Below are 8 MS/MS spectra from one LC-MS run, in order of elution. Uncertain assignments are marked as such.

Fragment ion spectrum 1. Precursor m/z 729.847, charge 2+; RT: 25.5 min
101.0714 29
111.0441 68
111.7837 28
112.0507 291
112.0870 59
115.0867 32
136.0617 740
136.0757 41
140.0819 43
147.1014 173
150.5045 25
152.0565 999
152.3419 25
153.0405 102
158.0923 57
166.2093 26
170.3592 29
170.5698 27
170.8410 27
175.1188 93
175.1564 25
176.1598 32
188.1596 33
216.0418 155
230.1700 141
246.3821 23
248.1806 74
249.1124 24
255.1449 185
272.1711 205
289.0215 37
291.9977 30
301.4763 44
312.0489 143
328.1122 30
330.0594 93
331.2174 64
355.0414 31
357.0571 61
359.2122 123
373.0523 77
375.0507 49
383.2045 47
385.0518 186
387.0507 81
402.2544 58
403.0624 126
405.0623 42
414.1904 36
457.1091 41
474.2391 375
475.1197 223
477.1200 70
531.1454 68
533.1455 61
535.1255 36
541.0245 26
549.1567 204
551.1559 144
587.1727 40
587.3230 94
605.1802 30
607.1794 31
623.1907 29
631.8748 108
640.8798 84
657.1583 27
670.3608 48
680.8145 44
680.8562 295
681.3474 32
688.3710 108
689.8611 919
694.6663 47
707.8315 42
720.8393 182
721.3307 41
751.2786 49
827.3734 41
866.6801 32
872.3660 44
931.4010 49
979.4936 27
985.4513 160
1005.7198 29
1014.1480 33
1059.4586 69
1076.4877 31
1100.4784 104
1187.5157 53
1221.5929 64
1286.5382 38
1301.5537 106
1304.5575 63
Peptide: [TMT6plex]-EDITY[Phospho]QQPR
Conf.: very strong
Theoretical neutral mass: 1457.6755 Da
Taxon: Homo sapiens
Matched peaks:
imm(Q): 101.0714
imm(R-NH3): 112.0870
imm(Y): 136.0757
y1-NH3: 158.0923
y1: 175.1188
imm(Y(ph)): 216.0418
cleaved tag: 230.1700
y2-NH3: 255.1449
y2: 272.1711
a1: 331.2174
b1: 359.2122
y3-NH3: 383.2045
b2: 474.2391
b3: 587.3230
b4-H2O: 670.3608
prec-H3PO4++: 680.8562
b4: 688.3710
prec-H2O++: 720.8393
prec-NH3++: 721.3307
y6: 872.3660
b5: 931.4010
y7: 985.4513
b6: 1059.4586
y8: 1100.4784
b7: 1187.5157

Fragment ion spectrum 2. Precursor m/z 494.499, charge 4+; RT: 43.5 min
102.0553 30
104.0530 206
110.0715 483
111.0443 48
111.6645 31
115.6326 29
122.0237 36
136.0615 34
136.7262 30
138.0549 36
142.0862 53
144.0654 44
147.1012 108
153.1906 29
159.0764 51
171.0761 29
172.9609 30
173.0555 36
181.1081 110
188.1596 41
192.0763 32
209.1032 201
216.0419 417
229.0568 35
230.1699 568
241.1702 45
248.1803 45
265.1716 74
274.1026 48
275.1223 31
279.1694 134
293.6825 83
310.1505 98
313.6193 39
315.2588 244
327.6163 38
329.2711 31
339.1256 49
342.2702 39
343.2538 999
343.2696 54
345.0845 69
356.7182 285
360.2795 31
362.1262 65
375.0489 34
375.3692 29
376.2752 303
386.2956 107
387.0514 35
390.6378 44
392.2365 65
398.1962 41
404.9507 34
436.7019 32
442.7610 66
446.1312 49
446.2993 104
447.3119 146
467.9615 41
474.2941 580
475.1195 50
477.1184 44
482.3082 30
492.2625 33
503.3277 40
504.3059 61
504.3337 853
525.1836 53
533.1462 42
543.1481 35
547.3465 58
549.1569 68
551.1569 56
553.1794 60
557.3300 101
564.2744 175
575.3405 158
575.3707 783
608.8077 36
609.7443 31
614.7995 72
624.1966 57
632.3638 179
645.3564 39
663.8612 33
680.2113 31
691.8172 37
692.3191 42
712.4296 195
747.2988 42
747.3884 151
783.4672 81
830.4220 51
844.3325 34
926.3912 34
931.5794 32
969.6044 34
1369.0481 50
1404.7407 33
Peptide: [TMT6plex]-LMTGDTY[Phospho]TAHAGAK[TMT6plex]
Conf.: very strong
Theoretical neutral mass: 1973.9688 Da
Matched peaks:
imm(M): 104.0530
imm(H): 110.0715
TG internal: 159.0764
GD internal: 173.0555
AH-CO internal: 181.1081
AH internal: 209.1032
imm(Y(ph)): 216.0419
cleaved tag: 230.1699
TGD internal: 274.1026
TAH internal: 310.1505
a1: 315.2588
b1: 343.2538
TY[Phospho] internal: 345.0845
y5++: 356.7182
y1: 376.2752
y6++: 392.2365
y7++: 442.7610
TY[Phospho]T internal: 446.1312
a2: 446.2993
y2: 447.3119
b2: 474.2941
y3: 504.3337
a3: 547.3465
Y[Phospho]TAH internal: 553.1794
b3-H2O: 557.3300
y8++: 564.2744
b3: 575.3405
y4: 575.3707
y9++: 614.7995
b4: 632.3638
y5: 712.4296
b5: 747.3884
y6: 783.4672
b6-H2O: 830.4220

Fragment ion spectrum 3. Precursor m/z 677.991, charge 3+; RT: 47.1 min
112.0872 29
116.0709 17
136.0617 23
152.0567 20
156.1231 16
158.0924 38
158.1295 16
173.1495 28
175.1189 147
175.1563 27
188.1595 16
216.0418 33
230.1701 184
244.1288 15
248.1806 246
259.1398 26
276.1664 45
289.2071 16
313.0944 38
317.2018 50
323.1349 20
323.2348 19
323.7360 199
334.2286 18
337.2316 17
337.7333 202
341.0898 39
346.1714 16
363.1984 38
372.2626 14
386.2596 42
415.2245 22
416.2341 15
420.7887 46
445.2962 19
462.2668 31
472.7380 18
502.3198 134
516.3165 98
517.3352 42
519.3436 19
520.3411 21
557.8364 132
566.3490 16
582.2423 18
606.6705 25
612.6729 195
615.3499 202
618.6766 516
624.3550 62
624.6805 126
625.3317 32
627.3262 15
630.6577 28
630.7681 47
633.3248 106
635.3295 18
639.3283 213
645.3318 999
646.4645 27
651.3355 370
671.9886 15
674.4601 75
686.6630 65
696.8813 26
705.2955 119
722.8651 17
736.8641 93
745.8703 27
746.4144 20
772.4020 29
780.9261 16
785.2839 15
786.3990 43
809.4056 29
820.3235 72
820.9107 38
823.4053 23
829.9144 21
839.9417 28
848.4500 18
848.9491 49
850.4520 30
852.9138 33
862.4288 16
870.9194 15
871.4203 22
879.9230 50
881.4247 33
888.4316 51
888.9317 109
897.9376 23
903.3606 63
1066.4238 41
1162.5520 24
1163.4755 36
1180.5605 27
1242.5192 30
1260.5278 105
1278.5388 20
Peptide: [TMT6plex]-SK[TMT6plex]PPYT[Phospho]DY[Phospho]VSTR
Conf.: very strong
Theoretical neutral mass: 2030.9521 Da
Taxon: Homo sapiens
Matched peaks:
imm(R-NH3): 112.0872
y1-NH3: 158.0924
y1: 175.1189
imm(Y(ph)): 216.0418
cleaved tag: 230.1701
y2-NH3: 259.1398
y2: 276.1664
a1: 289.2071
b1: 317.2018
b2++: 337.7333
y3-NH3: 346.1714
y3: 363.1984
b3++: 386.2596
y4: 462.2668
b5++: 516.3165
b6-H3PO4++: 557.8364
y9-H3PO4++: 582.2423
b7-H3PO4++: 615.3499
y10-H3PO4++: 630.7681
prec-H3PO4+++: 645.3318
a2: 646.4645
prec-H2O+++: 671.9886
b2: 674.4601
y5: 705.2955
b8-H3PO4++: 736.8641
b9-H3PO4++: 786.3990
y6: 820.3235
b10-H3PO4++: 829.9144
y7-H3PO4: 903.3606
y8-H3PO4: 1066.4238
y9-H3PO4: 1163.4755
y10-H3PO4: 1260.5278

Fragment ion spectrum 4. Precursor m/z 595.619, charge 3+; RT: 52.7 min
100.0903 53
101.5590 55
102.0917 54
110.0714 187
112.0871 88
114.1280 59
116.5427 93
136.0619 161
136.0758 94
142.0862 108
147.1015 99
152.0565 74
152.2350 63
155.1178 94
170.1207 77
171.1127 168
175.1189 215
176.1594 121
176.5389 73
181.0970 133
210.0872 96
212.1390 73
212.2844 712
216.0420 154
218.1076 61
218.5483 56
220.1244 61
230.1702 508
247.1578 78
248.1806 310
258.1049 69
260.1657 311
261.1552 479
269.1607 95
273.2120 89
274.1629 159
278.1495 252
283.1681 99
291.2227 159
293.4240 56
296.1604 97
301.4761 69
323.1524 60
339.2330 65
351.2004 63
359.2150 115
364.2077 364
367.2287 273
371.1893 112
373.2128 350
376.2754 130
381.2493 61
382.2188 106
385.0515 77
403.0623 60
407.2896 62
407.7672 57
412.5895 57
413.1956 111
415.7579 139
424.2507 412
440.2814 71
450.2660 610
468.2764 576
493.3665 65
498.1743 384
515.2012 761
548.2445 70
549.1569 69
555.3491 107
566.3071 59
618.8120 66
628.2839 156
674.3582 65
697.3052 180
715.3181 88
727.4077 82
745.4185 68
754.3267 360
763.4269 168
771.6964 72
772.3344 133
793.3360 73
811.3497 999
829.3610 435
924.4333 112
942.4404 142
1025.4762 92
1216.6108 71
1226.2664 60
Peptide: [TMT6plex]-HTPPT[Phospho]IGGSLPY[Phospho]R
Conf.: moderate
Other possibilities: [TMT6plex]-HT[Phospho]PPTIGGSLPY[Phospho]R (very weak); [TMT6plex]-HTPPTIGGS[Phospho]LPY[Phospho]R (very weak)
Taxon: Homo sapiens
Matched peaks for the leading candidate:
imm(H): 110.0714
imm(R-NH3): 112.0871
imm(Y): 136.0758
IG internal: 171.1127
y1: 175.1189
imm(Y(ph)): 216.0420
cleaved tag: 230.1702
y3++: 258.1049
b3-H2O++: 274.1629
TPP-H2O internal: 278.1495
b3++: 283.1681
TPP internal: 296.1604
a1: 339.2330
b1: 367.2287
b5-H3PO4++: 373.2128
b5-H2O++: 413.1956
a2: 440.2814
b2-H2O: 450.2660
b2: 468.2764
y3-NH3: 498.1743
y3: 515.2012
y4: 628.2839
y5-H2O: 697.3052
y5: 715.3181
b5-H3PO4: 745.4185
y6-H2O: 754.3267
y6: 772.3344
y7-H2O: 811.3497
y7: 829.3610
y8-H2O: 924.4333
y8: 942.4404
y9-H3PO4: 1025.4762

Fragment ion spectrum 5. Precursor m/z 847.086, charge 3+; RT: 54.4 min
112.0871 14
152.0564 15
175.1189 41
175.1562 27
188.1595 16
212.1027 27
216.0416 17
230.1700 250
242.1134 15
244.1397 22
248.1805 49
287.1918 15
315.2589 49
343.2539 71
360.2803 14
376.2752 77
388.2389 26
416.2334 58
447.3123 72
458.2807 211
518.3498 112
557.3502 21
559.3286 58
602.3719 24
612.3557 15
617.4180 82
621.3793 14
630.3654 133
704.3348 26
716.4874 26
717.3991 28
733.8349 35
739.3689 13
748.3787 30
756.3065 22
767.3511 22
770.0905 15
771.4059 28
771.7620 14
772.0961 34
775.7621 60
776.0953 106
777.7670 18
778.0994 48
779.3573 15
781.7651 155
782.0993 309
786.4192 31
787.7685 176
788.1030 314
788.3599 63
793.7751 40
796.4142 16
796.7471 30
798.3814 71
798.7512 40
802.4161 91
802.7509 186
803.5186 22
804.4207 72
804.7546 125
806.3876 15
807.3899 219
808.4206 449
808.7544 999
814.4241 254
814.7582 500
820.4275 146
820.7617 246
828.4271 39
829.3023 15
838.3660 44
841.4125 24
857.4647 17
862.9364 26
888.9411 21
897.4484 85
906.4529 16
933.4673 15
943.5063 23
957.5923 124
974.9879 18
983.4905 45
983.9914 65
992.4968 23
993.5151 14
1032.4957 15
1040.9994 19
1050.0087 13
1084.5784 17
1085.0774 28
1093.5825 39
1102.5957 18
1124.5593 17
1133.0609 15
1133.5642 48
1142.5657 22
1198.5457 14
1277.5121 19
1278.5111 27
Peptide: [TMT6plex]-LDTASS[Phospho]NGY[Phospho]QRPGSVVAAK[TMT6plex]
Conf.: very strong
Theoretical neutral mass: 2538.2286 Da
Taxon: Homo sapiens
Matched peaks:
imm(R-NH3): 112.0871
imm(Y(ph)): 216.0416
cleaved tag: 230.1700
PGS internal: 242.1134
a1: 315.2589
b1: 343.2539
y1: 376.2752
y2: 447.3123
b2: 458.2807
y3: 518.3498
y9++: 557.3502
b3: 559.3286
a4: 602.3719
b4-H2O: 612.3557
y4: 617.4180
y10++: 621.3793
b4: 630.3654
y5: 716.4874
b5: 717.3991
y12++: 771.4059
b6-H3PO4: 786.4192
y6: 803.5186
prec-H3PO4+++: 814.4241
prec-H3PO4+++ isotope: 814.7582
y13++: 828.4271
prec-NH3+++: 841.4125
y14-H3PO4++: 862.9364
y15-H3PO4++: 906.4529
y8: 957.5923
y17-H3PO4++: 992.4968
y18-H3PO4++: 1050.0087

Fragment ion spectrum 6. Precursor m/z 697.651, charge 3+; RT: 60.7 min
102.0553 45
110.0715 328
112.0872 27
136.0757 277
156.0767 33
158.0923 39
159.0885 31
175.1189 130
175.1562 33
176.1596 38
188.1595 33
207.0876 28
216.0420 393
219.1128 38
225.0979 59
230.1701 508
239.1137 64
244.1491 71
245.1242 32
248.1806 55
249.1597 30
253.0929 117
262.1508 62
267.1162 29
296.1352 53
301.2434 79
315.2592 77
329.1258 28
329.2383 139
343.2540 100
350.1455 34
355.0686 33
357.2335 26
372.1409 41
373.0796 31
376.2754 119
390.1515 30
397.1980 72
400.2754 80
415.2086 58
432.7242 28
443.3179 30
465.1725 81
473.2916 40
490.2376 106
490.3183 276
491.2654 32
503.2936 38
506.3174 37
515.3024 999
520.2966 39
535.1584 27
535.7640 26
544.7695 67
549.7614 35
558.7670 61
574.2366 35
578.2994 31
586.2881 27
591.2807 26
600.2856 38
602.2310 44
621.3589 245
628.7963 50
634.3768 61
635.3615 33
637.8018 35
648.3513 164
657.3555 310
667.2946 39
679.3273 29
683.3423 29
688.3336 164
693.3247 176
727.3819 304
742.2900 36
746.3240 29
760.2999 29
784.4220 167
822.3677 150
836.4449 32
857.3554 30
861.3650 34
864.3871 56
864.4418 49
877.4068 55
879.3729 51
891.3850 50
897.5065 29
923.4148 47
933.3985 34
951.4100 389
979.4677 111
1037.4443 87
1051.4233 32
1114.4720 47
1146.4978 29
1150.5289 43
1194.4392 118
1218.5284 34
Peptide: [TMT6plex]-SSSSDEEY[Phospho]IYMNK[TMT6plex]
Conf.: strong
Other possibilities: [TMT6plex]-SSSSDEEYIY[Phospho]MNK[TMT6plex] (very weak)
Theoretical neutral mass: 2089.9321 Da
Taxon: Homo sapiens
Matched peaks for the leading candidate:
imm(E): 102.0553
imm(Y): 136.0757
imm(Y(ph)): 216.0420
cleaved tag: 230.1701
y1: 376.2754
y2-NH3: 473.2916
y2: 490.3183
b3: 491.2654
b4: 578.2994
y3: 621.3589
b5: 693.3247
y4: 784.4220
b6: 822.3677
y5: 897.5065
a7: 923.4148
b7-H2O: 933.3985
b7: 951.4100
b8: 1194.4392

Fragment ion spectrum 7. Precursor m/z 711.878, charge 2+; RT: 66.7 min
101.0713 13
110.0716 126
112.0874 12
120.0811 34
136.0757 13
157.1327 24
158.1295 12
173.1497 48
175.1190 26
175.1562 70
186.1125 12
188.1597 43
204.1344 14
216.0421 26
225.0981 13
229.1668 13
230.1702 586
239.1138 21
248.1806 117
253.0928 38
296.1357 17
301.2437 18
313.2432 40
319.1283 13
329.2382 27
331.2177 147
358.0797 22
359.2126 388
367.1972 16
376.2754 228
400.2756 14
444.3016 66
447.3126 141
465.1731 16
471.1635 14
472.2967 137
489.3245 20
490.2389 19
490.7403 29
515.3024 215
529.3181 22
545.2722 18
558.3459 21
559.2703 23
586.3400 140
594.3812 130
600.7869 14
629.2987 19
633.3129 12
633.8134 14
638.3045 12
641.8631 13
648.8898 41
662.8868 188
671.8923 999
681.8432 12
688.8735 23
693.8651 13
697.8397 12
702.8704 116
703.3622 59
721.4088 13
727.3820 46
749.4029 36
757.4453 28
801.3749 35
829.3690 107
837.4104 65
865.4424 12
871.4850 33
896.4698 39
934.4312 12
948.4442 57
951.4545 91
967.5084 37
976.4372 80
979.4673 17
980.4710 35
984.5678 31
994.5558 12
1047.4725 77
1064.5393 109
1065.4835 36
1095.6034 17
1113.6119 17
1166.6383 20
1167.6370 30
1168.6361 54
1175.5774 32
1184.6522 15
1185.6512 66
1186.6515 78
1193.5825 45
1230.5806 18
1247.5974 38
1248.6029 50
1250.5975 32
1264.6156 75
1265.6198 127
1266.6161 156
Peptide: [TMT6plex]-ELNY[Phospho]FAK[TMT6plex]
Conf.: very strong
Theoretical neutral mass: 1421.7362 Da
Taxon: Homo sapiens
Matched peaks:
imm(F): 120.0811
imm(Y): 136.0757
imm(Y(ph)): 216.0421
cleaved tag: 230.1702
a1: 331.2177
b1: 359.2126
y1: 376.2754
a2: 444.3016
y2: 447.3126
LNY[Phospho] internal: 471.1635
b2: 472.2967
a3: 558.3459
b3: 586.3400
y3: 594.3812
prec-H3PO4++: 662.8868
prec-H2O++: 702.8704
prec-NH3++: 703.3622
a4: 801.3749
b4: 829.3690
y4: 837.4104
y5-NH3: 934.4312
a5: 948.4442
y5: 951.4545
b5: 976.4372
b6: 1047.4725
y6: 1064.5393

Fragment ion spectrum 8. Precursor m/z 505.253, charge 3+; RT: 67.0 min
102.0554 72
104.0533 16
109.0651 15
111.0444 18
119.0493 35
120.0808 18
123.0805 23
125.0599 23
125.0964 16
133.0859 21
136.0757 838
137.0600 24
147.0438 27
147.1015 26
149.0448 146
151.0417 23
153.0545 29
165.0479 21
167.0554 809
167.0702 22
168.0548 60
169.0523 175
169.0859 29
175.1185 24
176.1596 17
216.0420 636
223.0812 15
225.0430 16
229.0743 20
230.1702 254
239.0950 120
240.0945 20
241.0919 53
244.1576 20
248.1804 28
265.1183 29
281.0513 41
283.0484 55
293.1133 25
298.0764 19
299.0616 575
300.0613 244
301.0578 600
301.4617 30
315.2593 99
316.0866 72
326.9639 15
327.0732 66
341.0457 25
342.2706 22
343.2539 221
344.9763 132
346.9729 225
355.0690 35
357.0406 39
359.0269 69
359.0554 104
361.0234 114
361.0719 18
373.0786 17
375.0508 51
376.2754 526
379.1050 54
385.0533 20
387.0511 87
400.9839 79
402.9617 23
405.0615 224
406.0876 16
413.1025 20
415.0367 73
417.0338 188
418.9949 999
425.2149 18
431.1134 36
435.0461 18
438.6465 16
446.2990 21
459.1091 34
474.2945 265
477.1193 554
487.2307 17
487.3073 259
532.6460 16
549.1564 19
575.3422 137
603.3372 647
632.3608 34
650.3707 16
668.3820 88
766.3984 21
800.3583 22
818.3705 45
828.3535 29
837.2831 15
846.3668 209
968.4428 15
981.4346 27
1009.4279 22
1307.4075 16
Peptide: [TMT6plex]-IMEY[Phospho]YEK[TMT6plex]
Conf.: very strong
Theoretical neutral mass: 1512.7341 Da
Matched peaks:
imm(E): 102.0554
imm(M): 104.0533
imm(Y): 136.0757
imm(Y(ph)): 216.0420
cleaved tag: 230.1702
y2-H2O++: 244.1576
a1: 315.2593
b1: 343.2539
y1: 376.2754
a2: 446.2990
b2: 474.2945
y2-H2O: 487.3073
a3: 575.3422
b3: 603.3372
y3-H2O: 650.3707
y3: 668.3820
a4: 818.3705
b4-H2O: 828.3535
b4: 846.3668
a5: 981.4346
b5: 1009.4279

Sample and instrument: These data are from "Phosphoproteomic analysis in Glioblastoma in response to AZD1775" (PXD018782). The biological source of the sample is Homo sapiens. The study characterises how the WEE1 inhibitor AZD1775 changes tyrosine and motif-specific serine/threonine phosphorylation in glioblastoma patient-derived xenograft lines. Tumour tissue samples were TMT-labelled and multiplexed, then phosphopeptides were enriched and measured by LC-MS/MS, so each run holds several treatment conditions. Recorded for this sample: strain: patient-derived xenograft line GBM84; material: glioblastoma xenograft tumour tissue; health: glioblastoma; method: TMT6plex labelling. Digestion was done with trypsin. MS2 fragmentation method: HCD.